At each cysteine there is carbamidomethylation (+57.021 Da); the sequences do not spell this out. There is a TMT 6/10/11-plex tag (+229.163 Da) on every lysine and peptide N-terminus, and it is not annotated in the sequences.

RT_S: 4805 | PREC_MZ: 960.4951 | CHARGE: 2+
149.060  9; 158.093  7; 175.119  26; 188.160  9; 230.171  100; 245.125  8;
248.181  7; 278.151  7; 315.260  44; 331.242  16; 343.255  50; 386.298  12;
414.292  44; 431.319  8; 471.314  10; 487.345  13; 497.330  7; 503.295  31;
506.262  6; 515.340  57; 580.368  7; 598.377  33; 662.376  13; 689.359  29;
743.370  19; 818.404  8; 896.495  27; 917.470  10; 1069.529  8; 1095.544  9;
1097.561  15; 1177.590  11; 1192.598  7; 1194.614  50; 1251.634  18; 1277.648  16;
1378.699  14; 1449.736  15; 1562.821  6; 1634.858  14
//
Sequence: LATM[+15.9949]PPM[+15.9949]VEGEGLASR
Reliability: firm, 99%
Also possible: none close
Modified residues: oxidation on M4 and oxidation on M7
Calculated mass: 1918.9695 Da
Mass error: +3.2 ppm
Explained intensity: 69%
Cleavages seen: 9 of 15
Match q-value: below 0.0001
Protein match: Ankyrin-2 (Ank2, Q8C8R3)
Order not shown by the fragments: P5-M7, G10-E11, G12-S15
Marked peaks:
y1-NH3: 158.093
y1: 175.119
intact tag: 230.171
y2-NH3: 245.125
a1: 315.260
b1: 343.255
a2: 386.298
b2: 414.292
a3: 487.345
b3-H2O: 497.330
y5: 503.295
b3: 515.340
b4-CH4SO: 598.377
b4: 662.376
y7: 689.359
y8: 818.404
y9: 917.470
y11-CH4SO: 1097.561
y12-CH4SO: 1194.614

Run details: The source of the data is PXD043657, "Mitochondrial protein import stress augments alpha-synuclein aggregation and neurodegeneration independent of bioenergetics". Source species: Mus musculus. Experimental condition: material: spinal cord, Triton X-100 insoluble fraction; extract: 0.5% Triton X-100 insoluble fraction. The proteins underwent trypsin digestion. Spectra from Orbitrap Fusion Lumos.